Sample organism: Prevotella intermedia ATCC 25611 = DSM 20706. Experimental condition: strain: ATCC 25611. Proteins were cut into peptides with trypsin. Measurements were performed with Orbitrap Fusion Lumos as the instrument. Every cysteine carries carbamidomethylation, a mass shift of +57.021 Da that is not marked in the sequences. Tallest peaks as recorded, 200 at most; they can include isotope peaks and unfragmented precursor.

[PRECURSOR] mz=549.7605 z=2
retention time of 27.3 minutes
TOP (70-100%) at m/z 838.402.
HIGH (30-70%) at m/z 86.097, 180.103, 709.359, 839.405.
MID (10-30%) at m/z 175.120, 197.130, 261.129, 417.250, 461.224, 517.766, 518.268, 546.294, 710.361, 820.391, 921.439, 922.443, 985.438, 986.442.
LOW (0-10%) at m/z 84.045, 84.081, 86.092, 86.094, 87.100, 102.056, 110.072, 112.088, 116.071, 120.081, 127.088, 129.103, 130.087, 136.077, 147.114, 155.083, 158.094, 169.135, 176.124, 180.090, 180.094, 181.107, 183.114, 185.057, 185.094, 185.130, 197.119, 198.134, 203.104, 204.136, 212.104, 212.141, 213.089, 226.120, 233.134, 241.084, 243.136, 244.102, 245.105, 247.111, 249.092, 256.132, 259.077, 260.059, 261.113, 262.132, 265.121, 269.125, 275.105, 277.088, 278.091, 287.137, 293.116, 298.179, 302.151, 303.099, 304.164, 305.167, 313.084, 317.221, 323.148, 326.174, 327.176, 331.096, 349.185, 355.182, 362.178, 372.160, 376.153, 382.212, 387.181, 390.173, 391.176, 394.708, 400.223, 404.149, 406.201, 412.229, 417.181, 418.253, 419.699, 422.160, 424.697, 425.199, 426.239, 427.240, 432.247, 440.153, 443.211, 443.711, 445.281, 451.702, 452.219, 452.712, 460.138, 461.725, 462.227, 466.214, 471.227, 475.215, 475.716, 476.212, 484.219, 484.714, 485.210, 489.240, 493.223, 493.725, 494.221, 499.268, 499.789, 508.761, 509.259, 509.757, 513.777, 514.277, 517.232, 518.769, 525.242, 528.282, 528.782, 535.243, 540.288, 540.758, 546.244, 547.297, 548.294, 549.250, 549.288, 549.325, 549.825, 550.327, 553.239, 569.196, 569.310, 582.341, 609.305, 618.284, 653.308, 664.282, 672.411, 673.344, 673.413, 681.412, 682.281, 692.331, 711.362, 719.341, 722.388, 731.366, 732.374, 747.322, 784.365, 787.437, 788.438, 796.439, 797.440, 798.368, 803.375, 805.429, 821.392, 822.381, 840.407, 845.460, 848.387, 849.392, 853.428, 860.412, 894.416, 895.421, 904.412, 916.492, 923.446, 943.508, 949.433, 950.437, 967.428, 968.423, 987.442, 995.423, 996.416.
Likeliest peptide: IM[Oxidation]EYELER
Assignment confidence: 99%
Mods: oxidation on M2
Molecular formula: C47H75N11O17S
Theoretical neutral mass: 1097.5063 Da
Bonds covered: 7 of 7
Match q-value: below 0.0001
Neutral mass: 1097.506 Da
Ion assignments: 84.045: E-H2O immonium | 86.097: L/I immonium | 87.100: L/I immonium isotope | 102.056: E immonium | 112.088: R-NH3 immonium | 136.077: Y immonium | 158.094: y1-NH3 | 175.120: y1 | 176.124: y1 isotope | 197.130: b2-CH4SO | 198.134: b2-CH4SO isotope | 233.134: a2 | 243.136: internal-EL | 249.092: internal-M[Oxidation]E-CO | 259.077: internal-M[Oxidation]E-H2O | 261.129: b2 | 262.132: b2 isotope | 265.121: internal-EY-CO | 275.105: internal-EY-H2O | 277.088: internal-M[Oxidation]E | 278.091: internal-M[Oxidation]E isotope | 287.137: y2-NH3 | 293.116: internal-EY | 304.164: y2 | 305.167: y2 isotope | 326.174: b3-CH4SO | 327.176: b3-CH4SO isotope | 355.182: y5(2+) | 362.178: a3 | 372.160: b3-H2O | 390.173: b3 | 391.176: b3 isotope | 400.223: y3-NH3 | 404.149: internal-EYE-H2O | 406.201: internal-YEL | 417.250: y3 | 418.253: y3 isotope | 422.160: internal-EYE | 440.153: internal-M[Oxidation]EY | 461.224: y7-CH4SO(2+) | 461.725: y7-CH4SO(2+) isotope | 462.227: y7-CH4SO(2+) 2nd isotope | 484.219: y7-H2O(2+) | 484.714: y7-NH3(2+) | 489.240: b4-CH4SO | 493.223: y7(2+) | 493.725: y7(2+) isotope | 517.766: p-CH4SO(2+) | 518.268: p-CH4SO(2+) isotope | 518.769: p-CH4SO(2+) 2nd isotope | 525.242: a4 | 528.282: y4-H2O | 535.243: internal-EYEL | 540.758: p-H2O(2+) | 546.294: y4 | 547.297: y4 isotope | 553.239: b4 | 569.196: internal-M[Oxidation]EYE | 618.284: b5-CH4SO | 682.281: b5 | 692.331: y5-NH3 | 709.359: y5 | 710.361: y5 isotope | 711.362: y5 2nd isotope | 731.366: b6-CH4SO | 820.391: y6-H2O | 821.392: y6-H2O isotope | 838.402: y6 | 839.405: y6 isotope | 840.407: y6 2nd isotope | 860.412: b7-CH4SO | 921.439: y7-CH4SO | 922.443: y7-CH4SO isotope | 923.446: y7-CH4SO 2nd isotope | 967.428: y7-H2O | 968.423: y7-H2O isotope | 985.438: y7 | 986.442: y7 isotope | 987.442: y7 2nd isotope